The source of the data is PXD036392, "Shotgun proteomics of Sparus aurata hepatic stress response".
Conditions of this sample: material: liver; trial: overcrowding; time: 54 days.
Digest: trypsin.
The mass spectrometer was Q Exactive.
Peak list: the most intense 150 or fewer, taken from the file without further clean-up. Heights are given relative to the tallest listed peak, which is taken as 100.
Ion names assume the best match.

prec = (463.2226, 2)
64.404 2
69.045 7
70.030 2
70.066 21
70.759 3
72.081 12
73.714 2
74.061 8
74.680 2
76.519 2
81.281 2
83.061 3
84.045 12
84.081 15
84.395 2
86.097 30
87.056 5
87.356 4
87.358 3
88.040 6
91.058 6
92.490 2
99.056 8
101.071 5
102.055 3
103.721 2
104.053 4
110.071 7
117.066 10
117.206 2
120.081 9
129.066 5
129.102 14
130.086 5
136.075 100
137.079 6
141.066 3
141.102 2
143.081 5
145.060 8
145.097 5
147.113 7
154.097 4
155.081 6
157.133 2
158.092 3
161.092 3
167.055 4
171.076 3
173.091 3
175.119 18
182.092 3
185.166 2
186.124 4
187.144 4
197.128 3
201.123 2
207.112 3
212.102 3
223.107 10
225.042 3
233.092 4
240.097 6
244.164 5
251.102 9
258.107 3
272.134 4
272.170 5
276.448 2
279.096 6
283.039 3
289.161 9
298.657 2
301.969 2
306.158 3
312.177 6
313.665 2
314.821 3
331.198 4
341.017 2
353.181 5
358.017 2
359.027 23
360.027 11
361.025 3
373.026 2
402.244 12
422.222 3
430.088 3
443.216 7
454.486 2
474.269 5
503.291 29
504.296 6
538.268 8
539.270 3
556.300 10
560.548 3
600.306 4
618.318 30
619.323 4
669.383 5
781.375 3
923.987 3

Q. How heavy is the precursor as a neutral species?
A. The neutral mass is 924.431 Da, from (m/z − 1.00728) × 2.

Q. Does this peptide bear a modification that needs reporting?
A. No, nothing to report.

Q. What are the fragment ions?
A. 74.061: immonium T, 86.097: immonium L/I, 87.056: immonium N, 88.040: immonium D, 117.066: a2, 136.075: immonium Y, 137.079: immonium Y isotope, 145.060: b2, 158.092: y1-NH3, 175.119: y1, 272.134: y2-NH3, 289.161: y2, 402.244: y3, 503.291: y4, 504.296: y4 isotope, 600.306: y5-H2O, 618.318: y5, 619.323: y5 isotope, 781.375: y6

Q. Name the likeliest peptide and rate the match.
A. GSYDTINR
P(correct): 0.99

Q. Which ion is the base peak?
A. Ion immonium Y is the peak at m/z 136.075: the immonium ion of tyrosine.

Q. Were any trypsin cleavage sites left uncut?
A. Missed sites: 0.

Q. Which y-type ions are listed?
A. y1, y2, y3, y4, y5 and y6.

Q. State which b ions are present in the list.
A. b2.